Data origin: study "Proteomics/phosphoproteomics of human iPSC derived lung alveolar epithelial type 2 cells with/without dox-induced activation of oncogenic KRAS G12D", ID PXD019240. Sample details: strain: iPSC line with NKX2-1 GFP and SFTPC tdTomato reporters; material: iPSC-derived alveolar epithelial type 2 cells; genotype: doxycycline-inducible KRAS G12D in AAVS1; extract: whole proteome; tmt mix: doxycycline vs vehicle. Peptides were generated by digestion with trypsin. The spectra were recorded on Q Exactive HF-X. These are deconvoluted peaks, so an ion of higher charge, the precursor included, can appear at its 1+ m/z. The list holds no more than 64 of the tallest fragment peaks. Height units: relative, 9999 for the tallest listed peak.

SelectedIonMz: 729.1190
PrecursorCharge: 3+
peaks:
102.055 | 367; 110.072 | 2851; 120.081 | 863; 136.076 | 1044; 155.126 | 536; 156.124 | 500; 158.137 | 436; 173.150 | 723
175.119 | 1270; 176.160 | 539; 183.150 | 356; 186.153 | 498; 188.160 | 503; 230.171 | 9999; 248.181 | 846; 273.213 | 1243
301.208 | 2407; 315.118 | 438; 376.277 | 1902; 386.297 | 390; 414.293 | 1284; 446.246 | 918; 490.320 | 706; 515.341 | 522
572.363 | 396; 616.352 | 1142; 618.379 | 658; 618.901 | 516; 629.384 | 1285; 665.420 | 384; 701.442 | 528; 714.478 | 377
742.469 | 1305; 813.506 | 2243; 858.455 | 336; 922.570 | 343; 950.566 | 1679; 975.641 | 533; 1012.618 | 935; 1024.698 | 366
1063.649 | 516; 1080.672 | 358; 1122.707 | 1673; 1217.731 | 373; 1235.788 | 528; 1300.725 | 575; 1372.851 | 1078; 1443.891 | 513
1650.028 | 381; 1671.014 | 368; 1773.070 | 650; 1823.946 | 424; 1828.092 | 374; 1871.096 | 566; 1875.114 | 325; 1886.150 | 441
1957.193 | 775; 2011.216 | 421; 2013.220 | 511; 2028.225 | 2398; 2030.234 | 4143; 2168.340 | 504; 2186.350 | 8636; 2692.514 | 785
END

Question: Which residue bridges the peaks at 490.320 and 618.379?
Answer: They sit 128.059 apart, and that matches glutamine (Q) (residue mass 128.059).

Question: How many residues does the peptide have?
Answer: The peptide is 14 residues long.

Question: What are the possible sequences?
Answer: (+229.16)-ALTGGIAHLFK(+229.16)QNK(+229.16) (0.99)

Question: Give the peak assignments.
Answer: 110.072 [imm. H] | 120.081 [imm. F] | 230.171 [cleaved tag] | 273.213 [a1] | 301.208 [b1] | 376.277 [y1] | 386.297 [a2] | 414.293 [b2] | 490.320 [y2] | 515.341 [b3] | 572.363 [b4] | 618.379 [y3] | 629.384 [b5] | 714.478 [a6] | 742.469 [b6] | 813.506 [b7] | 922.570 [a8] | 950.566 [b8] | 975.641 [y4] | 1063.649 [b9] | 1122.707 [y5] | 1235.788 [y6] | 1372.851 [y7] | 1443.891 [y8] | 1671.014 [y11]

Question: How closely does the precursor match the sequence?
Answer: Taking 729.1190 as the calculated m/z, the error equals 0.0 ppm.

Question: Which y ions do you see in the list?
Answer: y1, y2, y3, y4, y5, y6, y7, y8 and y11.